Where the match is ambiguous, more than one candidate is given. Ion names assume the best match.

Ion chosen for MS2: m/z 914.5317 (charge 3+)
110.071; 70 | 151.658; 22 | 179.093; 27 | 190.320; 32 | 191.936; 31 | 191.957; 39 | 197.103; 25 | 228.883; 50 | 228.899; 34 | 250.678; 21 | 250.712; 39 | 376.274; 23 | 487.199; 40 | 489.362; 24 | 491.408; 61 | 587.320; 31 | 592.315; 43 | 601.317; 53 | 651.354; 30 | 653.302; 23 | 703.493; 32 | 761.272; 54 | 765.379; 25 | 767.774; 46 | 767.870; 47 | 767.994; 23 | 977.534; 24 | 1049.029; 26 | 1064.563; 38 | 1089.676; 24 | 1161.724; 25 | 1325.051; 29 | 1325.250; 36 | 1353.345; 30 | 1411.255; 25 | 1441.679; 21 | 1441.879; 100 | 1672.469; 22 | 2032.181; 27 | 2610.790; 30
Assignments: 110.071 immonium H, 376.274 y1, 489.362 y2, 592.315 b9-H2O++, 601.317 b9++, 703.493 y4, 765.379 b5, 977.534 b7, 1064.563 b8, 1089.676 y8, 1441.879 y12
Assignment: [TMT6plex]-AM[Oxidation]GM[Oxidation]LLVSHVPAIASGLETLIK[TMT6plex]
Reliability: 90%
Other candidates: none
Calculated mass: 2740.5637 Da
Precursor mass error: +3.5 ppm
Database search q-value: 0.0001
Protein match: phosphoenolpyruvate--glycerone phosphotransferase (dhaM, A0A7Y7QGQ4)
Organism: Lacticaseibacillus rhamnosus
Measured neutral mass: 2740.573 Da
Order not shown by the fragments: A1-L5, L6-V7, P11-A14, S15-E18, T19-L20

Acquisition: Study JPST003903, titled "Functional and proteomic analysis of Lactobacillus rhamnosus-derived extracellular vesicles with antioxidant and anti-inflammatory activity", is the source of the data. This sample is of Lacticaseibacillus rhamnosus origin. The peptides come from proteins digested with trypsin. Precursors were fragmented using HCD.